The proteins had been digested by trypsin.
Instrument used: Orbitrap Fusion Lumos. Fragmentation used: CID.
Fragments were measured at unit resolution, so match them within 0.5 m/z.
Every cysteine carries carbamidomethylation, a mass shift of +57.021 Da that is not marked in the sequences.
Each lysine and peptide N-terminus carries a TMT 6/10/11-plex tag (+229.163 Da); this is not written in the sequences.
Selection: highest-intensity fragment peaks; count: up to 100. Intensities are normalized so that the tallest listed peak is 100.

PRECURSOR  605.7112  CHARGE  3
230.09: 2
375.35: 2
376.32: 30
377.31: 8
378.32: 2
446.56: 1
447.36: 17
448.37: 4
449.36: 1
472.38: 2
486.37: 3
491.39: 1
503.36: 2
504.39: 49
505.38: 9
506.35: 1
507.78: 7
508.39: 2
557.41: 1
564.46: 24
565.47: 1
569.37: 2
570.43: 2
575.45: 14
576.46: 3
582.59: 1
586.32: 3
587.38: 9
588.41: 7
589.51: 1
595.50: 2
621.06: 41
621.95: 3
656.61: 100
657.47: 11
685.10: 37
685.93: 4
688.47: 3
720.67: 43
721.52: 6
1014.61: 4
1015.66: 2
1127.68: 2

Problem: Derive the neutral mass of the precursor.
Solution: First m/z − 1.00728, then × 3: 1814.112 Da.

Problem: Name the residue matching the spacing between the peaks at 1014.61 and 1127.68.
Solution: Gap 113.07: leucine or isoleucine (L/I), residue mass 113.08.

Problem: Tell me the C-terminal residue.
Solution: It is lysine (K).

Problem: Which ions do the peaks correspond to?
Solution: {"y1": 376.32, "y2": 447.36, "y3": 504.39, "y4": 575.45, "y5": 688.47, "b8": 1014.61, "b8(2+)": 507.78, "b9": 1127.68, "b9(2+)": 564.46, "b10(2+)": 621.06, "b11(2+)": 656.61, "b12(2+)": 685.10, "b13(2+)": 720.67, "y3-H2O": 486.37, "y1 13C": 377.31, "y2 13C": 448.37, "y3 13C": 505.38, "y4 13C": 576.46, "b8 13C": 1015.66}

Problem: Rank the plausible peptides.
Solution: LIALDMGALIAGAK
Probability: 0.99

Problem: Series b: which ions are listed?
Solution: b8, b9, b10, b11, b12 and b13.

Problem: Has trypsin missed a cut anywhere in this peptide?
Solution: No missed sites.

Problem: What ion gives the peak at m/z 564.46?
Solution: The peak at m/z 564.46 is assigned to b9(2+), which represents the first 9 residues (LIALDMGAL), charge 2+.